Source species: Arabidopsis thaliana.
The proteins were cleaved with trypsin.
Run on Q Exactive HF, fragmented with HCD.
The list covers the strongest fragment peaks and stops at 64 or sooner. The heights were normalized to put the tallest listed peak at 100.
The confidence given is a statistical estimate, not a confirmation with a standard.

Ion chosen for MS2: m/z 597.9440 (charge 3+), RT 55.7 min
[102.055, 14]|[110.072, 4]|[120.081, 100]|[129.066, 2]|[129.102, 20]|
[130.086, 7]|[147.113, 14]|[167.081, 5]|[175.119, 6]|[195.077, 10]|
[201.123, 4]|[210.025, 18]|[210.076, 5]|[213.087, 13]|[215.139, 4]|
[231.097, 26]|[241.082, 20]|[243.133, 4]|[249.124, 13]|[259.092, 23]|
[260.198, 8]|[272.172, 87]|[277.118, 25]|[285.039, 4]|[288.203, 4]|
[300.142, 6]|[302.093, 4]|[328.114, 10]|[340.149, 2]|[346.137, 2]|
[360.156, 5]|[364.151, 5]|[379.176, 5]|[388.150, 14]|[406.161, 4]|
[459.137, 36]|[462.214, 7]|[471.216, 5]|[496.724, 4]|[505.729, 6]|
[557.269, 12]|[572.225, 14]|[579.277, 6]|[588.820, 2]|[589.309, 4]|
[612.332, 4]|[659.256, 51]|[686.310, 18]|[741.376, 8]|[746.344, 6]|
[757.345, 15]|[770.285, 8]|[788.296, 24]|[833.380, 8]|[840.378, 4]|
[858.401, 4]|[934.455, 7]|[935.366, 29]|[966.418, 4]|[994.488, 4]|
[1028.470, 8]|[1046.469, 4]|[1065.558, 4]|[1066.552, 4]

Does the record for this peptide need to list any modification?
No, there is none to report.

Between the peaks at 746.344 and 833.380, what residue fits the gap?
A gap of 87.036 fits serine (S), residue mass 87.032.

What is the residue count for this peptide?
16 residues.

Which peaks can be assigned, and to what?
175.119 y1 +R | 272.172 y2 +P | 300.142 y5^2 +PDD | 746.344 y6 +F | 833.380 y7 +S | 557.269 b5 | 686.310 b6 +E | 757.345 b7 +A | 379.176 b7^2 | 858.401 b8 +T | 1046.469 b10 +TS | 840.378 b8-H2O | 471.216 b9-H2O^2 | 1028.470 b10-H2O | 328.114 PDD internal | 360.156 FPD internal | 102.055 immonium E | 120.081 immonium F

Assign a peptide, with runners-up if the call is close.
RDDGIEATTSFPDDPR
Assignment confidence: 0.99

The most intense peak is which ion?
Assignment for m/z 120.081: immonium F, i.e. the immonium ion of phenylalanine.

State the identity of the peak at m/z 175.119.
Peak at m/z 175.119, assigned y1: the last residue (R), charge 1+.

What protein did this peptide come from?
Homeodomain-like superfamily protein (At4g39160, F4JVA4), residues 129 to 144; it is shared, with other genes numbering 3.

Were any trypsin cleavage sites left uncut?
The number of missed sites is 1: after R1.